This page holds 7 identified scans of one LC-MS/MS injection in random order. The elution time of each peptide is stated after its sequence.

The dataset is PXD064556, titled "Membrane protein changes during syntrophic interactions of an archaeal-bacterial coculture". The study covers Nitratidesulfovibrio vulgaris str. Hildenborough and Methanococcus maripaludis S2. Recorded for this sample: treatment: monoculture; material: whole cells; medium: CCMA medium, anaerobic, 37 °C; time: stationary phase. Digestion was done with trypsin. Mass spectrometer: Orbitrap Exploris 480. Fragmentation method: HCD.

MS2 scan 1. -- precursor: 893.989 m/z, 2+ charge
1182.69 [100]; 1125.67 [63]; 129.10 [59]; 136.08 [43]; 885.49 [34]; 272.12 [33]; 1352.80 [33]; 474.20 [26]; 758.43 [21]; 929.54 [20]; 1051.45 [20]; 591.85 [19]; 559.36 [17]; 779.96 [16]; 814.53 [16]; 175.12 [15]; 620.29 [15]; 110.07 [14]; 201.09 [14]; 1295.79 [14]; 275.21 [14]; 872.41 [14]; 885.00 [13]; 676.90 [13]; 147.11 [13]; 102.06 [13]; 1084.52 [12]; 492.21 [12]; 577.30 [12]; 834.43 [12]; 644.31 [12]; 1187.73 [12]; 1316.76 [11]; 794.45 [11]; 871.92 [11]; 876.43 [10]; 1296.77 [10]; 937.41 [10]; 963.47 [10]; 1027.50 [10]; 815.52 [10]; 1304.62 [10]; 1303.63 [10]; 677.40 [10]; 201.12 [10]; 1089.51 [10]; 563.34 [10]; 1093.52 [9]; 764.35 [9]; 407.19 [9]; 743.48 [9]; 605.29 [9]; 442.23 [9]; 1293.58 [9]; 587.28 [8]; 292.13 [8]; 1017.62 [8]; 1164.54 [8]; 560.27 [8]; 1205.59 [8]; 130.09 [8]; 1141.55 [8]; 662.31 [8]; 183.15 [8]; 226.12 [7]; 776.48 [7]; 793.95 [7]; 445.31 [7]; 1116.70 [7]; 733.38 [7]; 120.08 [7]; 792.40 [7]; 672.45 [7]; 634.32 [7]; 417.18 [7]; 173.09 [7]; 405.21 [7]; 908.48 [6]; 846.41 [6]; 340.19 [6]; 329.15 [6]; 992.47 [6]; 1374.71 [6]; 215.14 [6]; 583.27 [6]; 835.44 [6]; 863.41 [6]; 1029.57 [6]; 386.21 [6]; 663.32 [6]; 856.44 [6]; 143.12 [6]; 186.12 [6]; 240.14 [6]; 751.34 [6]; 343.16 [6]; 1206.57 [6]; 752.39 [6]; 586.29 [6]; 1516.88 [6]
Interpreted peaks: 147.11 -> y1, 275.21 -> y2, 445.31 -> y4, 559.36 -> y5, 743.48 -> y7, 814.53 -> y8, 929.54 -> y9, 1125.67 -> y11, 563.34 -> y11++, 1182.69 -> y12, 591.85 -> y12++, 1352.80 -> y14, 676.90 -> y14++, 758.43 -> y15++, 793.95 -> y16++, 201.09 -> b2, 272.12 -> b3, 492.21 -> b5, 605.29 -> b6, 662.31 -> b7, 129.10 -> y1-H2O, 130.09 -> y1-NH3, 417.18 -> b4-H2O, 474.20 -> b5-H2O, 587.28 -> b6-H2O, 644.31 -> b7-H2O, 102.06 -> a1, 173.09 -> a2, 577.30 -> a6, 634.32 -> a7, 885.00 -> p-H2O++, 292.13 -> int AYG, 405.21 -> int AYGL, 136.08 -> imm(Y), 794.45 -> y16++ iso1
Best hit: EAAYGLGPVDAAINAVKK
Posterior probability: 99%
Eluted at 32.7 min

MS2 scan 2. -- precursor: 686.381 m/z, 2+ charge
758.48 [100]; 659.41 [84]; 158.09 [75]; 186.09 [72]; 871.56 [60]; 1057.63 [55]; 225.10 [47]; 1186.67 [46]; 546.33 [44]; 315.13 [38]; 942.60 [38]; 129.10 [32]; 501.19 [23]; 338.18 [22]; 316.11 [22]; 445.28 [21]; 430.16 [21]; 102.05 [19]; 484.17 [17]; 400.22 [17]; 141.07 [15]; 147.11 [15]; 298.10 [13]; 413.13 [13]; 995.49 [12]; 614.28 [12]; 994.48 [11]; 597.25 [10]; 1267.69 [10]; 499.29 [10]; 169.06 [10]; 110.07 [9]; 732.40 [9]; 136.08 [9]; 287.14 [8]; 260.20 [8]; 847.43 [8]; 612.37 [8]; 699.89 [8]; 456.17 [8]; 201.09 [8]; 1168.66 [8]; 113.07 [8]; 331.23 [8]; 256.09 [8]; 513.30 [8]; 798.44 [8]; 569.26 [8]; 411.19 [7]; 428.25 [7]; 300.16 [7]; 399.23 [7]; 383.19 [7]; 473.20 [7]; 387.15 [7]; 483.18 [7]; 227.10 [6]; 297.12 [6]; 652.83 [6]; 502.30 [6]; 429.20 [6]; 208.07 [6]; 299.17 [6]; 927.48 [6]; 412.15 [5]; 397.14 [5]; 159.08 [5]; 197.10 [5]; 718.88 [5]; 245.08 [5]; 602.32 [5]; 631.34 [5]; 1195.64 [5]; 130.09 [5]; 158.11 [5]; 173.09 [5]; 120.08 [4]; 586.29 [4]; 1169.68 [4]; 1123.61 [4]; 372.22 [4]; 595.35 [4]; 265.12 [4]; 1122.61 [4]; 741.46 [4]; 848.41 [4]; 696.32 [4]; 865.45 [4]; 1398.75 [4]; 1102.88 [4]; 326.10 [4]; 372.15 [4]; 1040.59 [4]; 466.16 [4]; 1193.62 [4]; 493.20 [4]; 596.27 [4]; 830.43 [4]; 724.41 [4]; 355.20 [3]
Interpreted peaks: 147.11 -> y1, 260.20 -> y2, 331.23 -> y3, 445.28 -> y4, 546.33 -> y5, 659.41 -> y6, 758.48 -> y7, 871.56 -> y8, 942.60 -> y9, 1057.63 -> y10, 1186.67 -> y11, 186.09 -> b2, 315.13 -> b3, 430.16 -> b4, 501.19 -> b5, 614.28 -> b6, 927.48 -> b9, 129.10 -> y1-H2O, 130.09 -> y1-NH3, 428.25 -> y4-NH3, 741.46 -> y7-NH3, 1168.66 -> y11-H2O, 169.06 -> b2-NH3, 297.12 -> b3-H2O, 298.10 -> b3-NH3, 412.15 -> b4-H2O, 413.13 -> b4-NH3, 483.18 -> b5-H2O, 484.17 -> b5-NH3, 596.27 -> b6-H2O, 597.25 -> b6-NH3, 696.32 -> b7-NH3, 158.09 -> a2, 287.14 -> a3, 473.20 -> a5, 586.29 -> a6, 173.09 -> int AE-CO, 201.09 -> int AE, 245.08 -> int ED, 299.17 -> int NAI, 300.16 -> int DAL, 316.11 -> int AED, 387.15 -> int AEDA, 399.23 -> int DALV, 400.22 -> int LTNA, 429.20 -> int EDAL, 102.05 -> imm(E)
Best hit: NAEDALVLTNAIK
Posterior probability: 99%
Eluted at 30.0 min

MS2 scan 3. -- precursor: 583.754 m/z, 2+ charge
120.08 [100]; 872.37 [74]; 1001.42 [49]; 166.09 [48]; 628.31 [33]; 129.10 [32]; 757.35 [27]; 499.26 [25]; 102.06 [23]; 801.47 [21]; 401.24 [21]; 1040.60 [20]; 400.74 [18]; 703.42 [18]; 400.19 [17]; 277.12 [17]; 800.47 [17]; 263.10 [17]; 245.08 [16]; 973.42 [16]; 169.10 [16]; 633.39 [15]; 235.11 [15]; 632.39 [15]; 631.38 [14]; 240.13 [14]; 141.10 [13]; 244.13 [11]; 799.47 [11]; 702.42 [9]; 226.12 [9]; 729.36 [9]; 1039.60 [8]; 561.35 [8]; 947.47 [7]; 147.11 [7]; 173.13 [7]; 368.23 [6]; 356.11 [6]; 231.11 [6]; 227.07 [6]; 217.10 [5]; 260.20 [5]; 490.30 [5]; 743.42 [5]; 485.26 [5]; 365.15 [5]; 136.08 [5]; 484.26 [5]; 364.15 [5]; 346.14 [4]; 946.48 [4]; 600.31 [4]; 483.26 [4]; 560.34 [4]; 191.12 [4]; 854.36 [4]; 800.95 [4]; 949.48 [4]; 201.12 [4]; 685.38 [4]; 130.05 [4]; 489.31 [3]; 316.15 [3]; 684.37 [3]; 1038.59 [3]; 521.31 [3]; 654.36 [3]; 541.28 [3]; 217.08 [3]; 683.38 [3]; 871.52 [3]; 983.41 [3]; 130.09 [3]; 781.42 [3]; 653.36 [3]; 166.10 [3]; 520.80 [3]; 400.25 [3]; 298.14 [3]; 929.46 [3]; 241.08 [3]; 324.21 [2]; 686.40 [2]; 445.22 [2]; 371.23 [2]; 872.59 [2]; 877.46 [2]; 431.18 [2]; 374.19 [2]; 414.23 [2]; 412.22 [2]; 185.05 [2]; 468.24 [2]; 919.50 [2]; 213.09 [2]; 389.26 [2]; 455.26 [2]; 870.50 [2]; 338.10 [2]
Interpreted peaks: 166.09 -> y1, 499.26 -> b4, 628.31 -> b5, 757.35 -> b6, 872.37 -> b7, 1001.42 -> b8, 277.12 -> y2-H2O, 854.36 -> b7-H2O, 983.41 -> b8-H2O, 600.31 -> a5, 973.42 -> a8, 102.06 -> imm(E), 120.08 -> imm(F)
Best hit: RQDVEEDEF
Posterior probability: 99%
Eluted at 18.3 min

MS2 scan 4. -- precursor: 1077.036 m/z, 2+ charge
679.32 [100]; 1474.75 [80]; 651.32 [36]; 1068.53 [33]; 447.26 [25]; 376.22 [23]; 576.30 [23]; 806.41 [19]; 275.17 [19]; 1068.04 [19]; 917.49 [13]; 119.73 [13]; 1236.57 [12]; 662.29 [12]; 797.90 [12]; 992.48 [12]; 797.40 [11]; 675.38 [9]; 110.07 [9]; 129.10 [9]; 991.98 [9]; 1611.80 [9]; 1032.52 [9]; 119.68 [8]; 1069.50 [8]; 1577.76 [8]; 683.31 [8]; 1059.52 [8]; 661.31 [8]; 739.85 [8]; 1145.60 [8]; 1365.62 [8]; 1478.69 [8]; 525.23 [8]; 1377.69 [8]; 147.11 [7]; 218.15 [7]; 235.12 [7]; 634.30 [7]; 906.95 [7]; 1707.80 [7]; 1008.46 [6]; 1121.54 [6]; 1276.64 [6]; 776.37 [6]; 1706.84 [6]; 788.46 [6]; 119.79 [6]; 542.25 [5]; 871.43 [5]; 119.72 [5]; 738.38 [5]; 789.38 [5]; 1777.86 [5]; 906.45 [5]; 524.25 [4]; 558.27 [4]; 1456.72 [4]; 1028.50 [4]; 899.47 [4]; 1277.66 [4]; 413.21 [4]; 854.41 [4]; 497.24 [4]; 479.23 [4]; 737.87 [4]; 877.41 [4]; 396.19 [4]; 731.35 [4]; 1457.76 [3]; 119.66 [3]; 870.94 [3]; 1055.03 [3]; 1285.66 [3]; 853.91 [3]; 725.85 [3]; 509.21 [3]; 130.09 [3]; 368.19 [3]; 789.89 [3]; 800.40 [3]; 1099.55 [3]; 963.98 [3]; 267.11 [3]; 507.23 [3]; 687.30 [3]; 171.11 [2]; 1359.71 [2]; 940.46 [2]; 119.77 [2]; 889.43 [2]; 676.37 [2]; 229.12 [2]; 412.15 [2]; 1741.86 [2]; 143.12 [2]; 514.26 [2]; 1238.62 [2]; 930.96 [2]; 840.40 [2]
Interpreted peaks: 147.11 -> y1, 218.15 -> y2, 275.17 -> y3, 376.22 -> y4, 447.26 -> y5, 576.30 -> y6, 675.38 -> y7, 788.46 -> y8, 917.49 -> y9, 1032.52 -> y10, 1145.60 -> y11, 1276.64 -> y12, 1377.69 -> y13, 1474.75 -> y14, 737.87 -> y14++, 1611.80 -> y15, 806.41 -> y15++, 870.94 -> y16++, 906.45 -> y17++, 991.98 -> y19++, 171.11 -> b2, 413.21 -> b5, 542.25 -> b6, 679.32 -> b7, 776.37 -> b8, 877.41 -> b9, 1008.46 -> b10, 1121.54 -> b11, 1236.57 -> b12, 1365.62 -> b13, 683.31 -> b13++, 1478.69 -> b14, 739.85 -> b14++, 1577.76 -> b15, 789.38 -> b15++, 853.91 -> b16++, 1777.86 -> b17, 889.43 -> b17++, 129.10 -> y1-H2O, 130.09 -> y1-NH3, 1456.72 -> y14-H2O, 797.40 -> y15-H2O++, 797.90 -> y15-NH3++, 396.19 -> b5-NH3, 524.25 -> b6-H2O, 525.23 -> b6-NH3, 661.31 -> b7-H2O, 662.29 -> b7-NH3, 143.12 -> a2, 514.26 -> a6, 651.32 -> a7, 1068.04 -> p-H2O++, 1068.53 -> p-NH3++, 229.12 -> int LD, 235.12 -> int HP, 267.11 -> int EH, 687.30 -> int PTMLDE, 110.07 -> imm(H), 738.38 -> y14++ iso1, 854.41 -> b16++ iso1, 906.95 -> y17++ iso1, 992.48 -> y19++ iso1
Best hit: GLGNAEHPTMLDELVEATGAK
Posterior probability: 99%
Eluted at 37.9 min

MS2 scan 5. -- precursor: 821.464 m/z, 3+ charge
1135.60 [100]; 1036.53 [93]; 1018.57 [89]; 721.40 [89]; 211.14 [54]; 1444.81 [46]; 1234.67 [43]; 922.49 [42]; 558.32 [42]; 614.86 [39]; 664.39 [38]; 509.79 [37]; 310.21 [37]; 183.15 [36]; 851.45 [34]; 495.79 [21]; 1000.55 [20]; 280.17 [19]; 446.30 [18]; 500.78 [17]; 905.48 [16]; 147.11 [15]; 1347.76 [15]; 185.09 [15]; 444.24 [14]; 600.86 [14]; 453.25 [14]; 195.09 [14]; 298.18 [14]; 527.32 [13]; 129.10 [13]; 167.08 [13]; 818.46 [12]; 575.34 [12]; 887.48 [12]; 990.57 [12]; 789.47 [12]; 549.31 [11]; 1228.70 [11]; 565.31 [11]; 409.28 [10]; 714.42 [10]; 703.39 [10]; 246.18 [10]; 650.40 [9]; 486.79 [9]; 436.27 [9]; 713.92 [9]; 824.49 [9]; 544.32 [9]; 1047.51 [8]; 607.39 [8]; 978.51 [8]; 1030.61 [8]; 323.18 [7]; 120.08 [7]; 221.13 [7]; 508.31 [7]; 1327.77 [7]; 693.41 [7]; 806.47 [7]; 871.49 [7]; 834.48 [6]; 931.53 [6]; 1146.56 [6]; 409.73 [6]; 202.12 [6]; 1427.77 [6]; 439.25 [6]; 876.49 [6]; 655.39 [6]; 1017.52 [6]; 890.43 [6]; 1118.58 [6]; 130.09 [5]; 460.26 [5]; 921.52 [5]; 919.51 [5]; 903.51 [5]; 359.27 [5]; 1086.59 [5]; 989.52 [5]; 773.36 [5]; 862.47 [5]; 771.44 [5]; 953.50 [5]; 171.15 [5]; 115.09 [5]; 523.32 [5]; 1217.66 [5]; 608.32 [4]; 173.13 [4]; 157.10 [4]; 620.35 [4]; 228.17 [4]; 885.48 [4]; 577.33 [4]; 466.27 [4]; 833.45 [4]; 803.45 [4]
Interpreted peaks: 147.11 -> y1, 246.18 -> y2, 359.27 -> y3, 446.30 -> y4, 575.34 -> y5, 851.45 -> y7, 922.49 -> y8, 1036.53 -> y9, 1135.60 -> y10, 1234.67 -> y11, 1347.76 -> y12, 1444.81 -> y13, 871.49 -> y16++, 195.09 -> b2, 323.18 -> b3, 436.27 -> b4, 565.31 -> b5, 721.40 -> b7, 818.46 -> b8, 409.73 -> b8++, 905.48 -> b9, 453.25 -> b9++, 1018.57 -> b10, 509.79 -> b10++, 558.32 -> b11++, 1228.70 -> b12, 614.86 -> b12++, 1327.77 -> b13, 664.39 -> b13++, 713.92 -> b14++, 806.47 -> b16++, 129.10 -> y1-H2O, 130.09 -> y1-NH3, 228.17 -> y2-H2O, 833.45 -> y7-H2O, 1118.58 -> y10-NH3, 1427.77 -> y13-NH3, 703.39 -> b7-H2O, 887.48 -> b9-H2O, 444.24 -> b9-H2O++, 1000.55 -> b10-H2O, 500.78 -> b10-H2O++, 549.31 -> b11-H2O++, 862.47 -> b17-NH3++, 693.41 -> a7, 990.57 -> a10, 157.10 -> int GV, 167.08 -> int PS-H2O, 183.15 -> int LP-CO, 185.09 -> int PS, 211.14 -> int LP, 280.17 -> int PSL-H2O, 298.18 -> int PSL, 310.21 -> int PLV, 409.28 -> int PLVV, 508.31 -> int PSLPL, 523.32 -> int PLVVN, 607.39 -> int PSLPLV, 120.08 -> imm(F), 714.42 -> b14++ iso1
Best hit: GHKIEGVPSLPLVVNAEFESLVK
Posterior probability: 99%
Eluted at 42.5 min

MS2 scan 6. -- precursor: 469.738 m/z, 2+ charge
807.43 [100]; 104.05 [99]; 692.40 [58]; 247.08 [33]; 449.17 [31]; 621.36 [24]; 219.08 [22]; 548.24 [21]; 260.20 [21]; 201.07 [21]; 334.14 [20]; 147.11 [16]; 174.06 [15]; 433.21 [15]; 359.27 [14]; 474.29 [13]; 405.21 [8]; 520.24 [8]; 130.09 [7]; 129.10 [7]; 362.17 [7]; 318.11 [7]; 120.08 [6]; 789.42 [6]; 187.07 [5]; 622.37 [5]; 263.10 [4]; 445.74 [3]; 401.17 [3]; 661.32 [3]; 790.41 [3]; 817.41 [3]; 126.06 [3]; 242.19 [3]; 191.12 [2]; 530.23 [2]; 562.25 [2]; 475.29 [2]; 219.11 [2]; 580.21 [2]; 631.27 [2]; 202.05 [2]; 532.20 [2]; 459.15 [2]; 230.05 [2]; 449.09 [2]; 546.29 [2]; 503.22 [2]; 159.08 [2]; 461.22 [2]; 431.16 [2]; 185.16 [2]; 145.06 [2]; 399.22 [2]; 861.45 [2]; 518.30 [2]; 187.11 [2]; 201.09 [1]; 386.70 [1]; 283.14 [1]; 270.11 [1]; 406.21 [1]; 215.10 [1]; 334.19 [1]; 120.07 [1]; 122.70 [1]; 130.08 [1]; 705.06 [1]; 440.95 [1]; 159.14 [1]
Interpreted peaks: 147.11 -> y1, 260.20 -> y2, 359.27 -> y3, 474.29 -> y4, 621.36 -> y5, 692.40 -> y6, 807.43 -> y7, 247.08 -> b2, 318.11 -> b3, 580.21 -> b5, 129.10 -> y1-H2O, 130.09 -> y1-NH3, 242.19 -> y2-H2O, 789.42 -> y7-H2O, 219.08 -> a2, 461.22 -> p-NH3++, 159.08 -> int DA-CO, 187.07 -> int DA, 187.11 -> int DV-CO, 191.12 -> int AF-CO, 215.10 -> int DV, 219.11 -> int AF, 263.10 -> int FD, 334.14 -> int DAF, 362.17 -> int FDV, 433.21 -> int AFDV, 449.17 -> int DAFD, 104.05 -> imm(M), 120.08 -> imm(F)
Best hit: MDAFDVIK
Posterior probability: 99%
Eluted at 29.4 min

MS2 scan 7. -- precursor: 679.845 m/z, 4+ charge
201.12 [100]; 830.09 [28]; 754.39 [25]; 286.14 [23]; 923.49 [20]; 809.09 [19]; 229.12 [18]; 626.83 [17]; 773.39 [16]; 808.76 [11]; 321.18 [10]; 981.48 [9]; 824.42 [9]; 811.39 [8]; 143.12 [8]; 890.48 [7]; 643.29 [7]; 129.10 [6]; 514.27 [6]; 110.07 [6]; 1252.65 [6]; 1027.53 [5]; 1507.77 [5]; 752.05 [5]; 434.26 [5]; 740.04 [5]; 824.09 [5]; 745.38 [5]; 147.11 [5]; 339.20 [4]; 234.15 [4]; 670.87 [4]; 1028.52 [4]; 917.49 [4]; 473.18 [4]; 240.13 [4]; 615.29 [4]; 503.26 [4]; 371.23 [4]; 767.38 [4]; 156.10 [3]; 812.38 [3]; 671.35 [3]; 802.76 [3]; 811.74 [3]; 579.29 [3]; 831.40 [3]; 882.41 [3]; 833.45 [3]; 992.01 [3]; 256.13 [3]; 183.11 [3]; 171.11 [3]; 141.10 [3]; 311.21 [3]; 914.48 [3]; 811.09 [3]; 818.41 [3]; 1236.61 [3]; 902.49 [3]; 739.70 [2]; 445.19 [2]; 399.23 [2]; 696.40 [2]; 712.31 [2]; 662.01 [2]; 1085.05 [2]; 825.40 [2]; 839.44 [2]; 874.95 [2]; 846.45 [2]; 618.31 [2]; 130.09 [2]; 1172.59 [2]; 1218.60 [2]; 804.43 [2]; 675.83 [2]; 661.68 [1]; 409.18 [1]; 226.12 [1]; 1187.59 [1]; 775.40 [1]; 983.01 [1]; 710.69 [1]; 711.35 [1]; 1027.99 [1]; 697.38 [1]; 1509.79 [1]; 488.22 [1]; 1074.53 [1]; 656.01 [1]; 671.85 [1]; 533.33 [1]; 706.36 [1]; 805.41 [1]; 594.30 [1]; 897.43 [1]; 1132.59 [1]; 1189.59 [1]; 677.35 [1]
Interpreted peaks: 147.11 -> y1, 234.15 -> y2, 321.18 -> y3, 434.26 -> y4, 533.33 -> y5, 696.40 -> y6, 833.45 -> y7, 890.48 -> y8, 1027.53 -> y9, 514.27 -> y9++, 1252.65 -> y11, 626.83 -> y11++, 677.35 -> y12++, 1507.77 -> y14, 754.39 -> y14++, 503.26 -> y14+++, 839.44 -> y16++, 874.95 -> y17++, 923.49 -> y18++, 992.01 -> y19++, 661.68 -> y19+++, 710.69 -> y20+++, 739.70 -> y21+++, 773.39 -> y22+++, 830.09 -> y24+++, 229.12 -> b2, 286.14 -> b3, 399.23 -> b4, 129.10 -> y1-H2O, 130.09 -> y1-NH3, 618.31 -> y11-NH3++, 745.38 -> y14-H2O++, 914.48 -> y18-H2O++, 983.01 -> y19-H2O++, 1189.59 -> b23-H2O++, 201.12 -> a2, 371.23 -> a4, 143.12 -> int IG-CO, 171.11 -> int IG, 226.12 -> int PQ, 240.13 -> int PAA, 256.13 -> int PGT, 339.20 -> int PAAV, 473.18 -> int TSM[Oxidation]H, 110.07 -> imm(H), 662.01 -> y19+++ iso1, 740.04 -> y21+++ iso1
Best hit: DIGITSM[Oxidation]HPAAVPGTPQHGHYVISSK
Posterior probability: 99%
Eluted at 19.1 min